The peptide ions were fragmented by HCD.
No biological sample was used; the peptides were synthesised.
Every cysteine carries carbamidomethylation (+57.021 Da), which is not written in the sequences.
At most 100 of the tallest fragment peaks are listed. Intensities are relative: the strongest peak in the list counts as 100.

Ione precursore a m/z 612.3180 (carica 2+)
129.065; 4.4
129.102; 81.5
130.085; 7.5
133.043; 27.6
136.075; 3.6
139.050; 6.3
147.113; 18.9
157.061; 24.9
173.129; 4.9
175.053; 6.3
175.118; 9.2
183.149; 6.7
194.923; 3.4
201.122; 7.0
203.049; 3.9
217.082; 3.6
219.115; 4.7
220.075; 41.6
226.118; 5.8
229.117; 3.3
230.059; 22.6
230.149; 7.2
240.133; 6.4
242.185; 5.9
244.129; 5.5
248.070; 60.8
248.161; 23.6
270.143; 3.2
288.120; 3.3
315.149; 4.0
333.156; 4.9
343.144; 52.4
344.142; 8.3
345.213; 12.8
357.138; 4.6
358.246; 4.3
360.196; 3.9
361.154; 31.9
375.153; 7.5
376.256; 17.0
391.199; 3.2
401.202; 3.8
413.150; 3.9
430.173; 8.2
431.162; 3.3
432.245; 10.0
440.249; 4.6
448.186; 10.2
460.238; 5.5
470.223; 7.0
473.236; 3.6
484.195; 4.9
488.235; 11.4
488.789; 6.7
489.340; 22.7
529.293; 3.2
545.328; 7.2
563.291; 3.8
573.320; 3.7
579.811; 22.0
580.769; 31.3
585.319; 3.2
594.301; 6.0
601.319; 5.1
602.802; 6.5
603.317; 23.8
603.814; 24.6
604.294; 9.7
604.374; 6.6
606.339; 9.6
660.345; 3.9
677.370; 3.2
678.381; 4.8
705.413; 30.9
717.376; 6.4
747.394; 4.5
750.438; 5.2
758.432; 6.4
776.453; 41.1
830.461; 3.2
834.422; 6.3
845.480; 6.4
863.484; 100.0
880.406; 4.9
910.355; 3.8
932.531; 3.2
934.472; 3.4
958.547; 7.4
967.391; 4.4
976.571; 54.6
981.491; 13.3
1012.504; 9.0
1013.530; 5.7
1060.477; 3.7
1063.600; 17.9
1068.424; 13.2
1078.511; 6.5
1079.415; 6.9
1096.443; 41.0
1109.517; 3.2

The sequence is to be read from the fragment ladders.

Precursor m/z 612.3180, charge 2+, neutral mass 1222.621 Da.

y series, C-terminal residue first, counted from water plus a proton (19.018):
y1 147.113: +128.095 = K
y2 248.161: +101.048 = T
y3 376.256: +128.095 = K
y4 489.340: +113.084 = L/I
y6 705.413: +216.073 = possibly D + T, or E + S
y7 776.453: +71.040 = A
y8 863.484: +87.031 = S
y9 976.571: +113.087 = L/I
y10 1063.600: +87.029 = S
Remainder from the last y ion to MH+: 160.03 = C(+57.02)

b series, N-terminal residue first, counted from a proton (1.007):
b2 248.070: +247.063 = possibly C(+57.02) + S
b3 361.154: +113.084 = L/I
b4 448.186: +87.032 = S

The steps fix CSLSA[216.073 Da]LKTK, where a mass stands for residues that they leave open. Leu and Ile weigh the same, so both are written L.

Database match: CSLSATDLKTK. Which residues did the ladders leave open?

216.073 Da is TD, whose residues add up to 216.075.
Total: 1222.623 Da calculated, 1222.621 Da from the precursor.

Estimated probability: 0.99
Matched peaks: y1-H2O+ (129.102); y1-NH3+ (130.085); a1+ (133.043); y1+ (147.113); int. SL-CO (173.129); int. SL (201.122); int. TD (217.082); a2+ (220.075); int. DL (229.117); b2-H2O+ (230.059); y2-H2O+ (230.149); int. LK (242.185); b2+ (248.070); y2+ (248.161); int. ATD (288.120); a3+ (333.156); b3-H2O+ (343.144); y3-H2O+ (358.246); b3+ (361.154); int. SATD (375.153); y3+ (376.256); int. ATDL (401.202); b4-H2O+ (430.173); y8++ (432.245); b4+ (448.186); y9++ (488.789); y4+ (489.340); p-H2O++ (603.317); p-H2O++ M+1 (603.814); y6+ (705.413); y7+ (776.453); y8-H2O+ (845.480); y8+ (863.484); y9+ (976.571); y10+ (1063.600)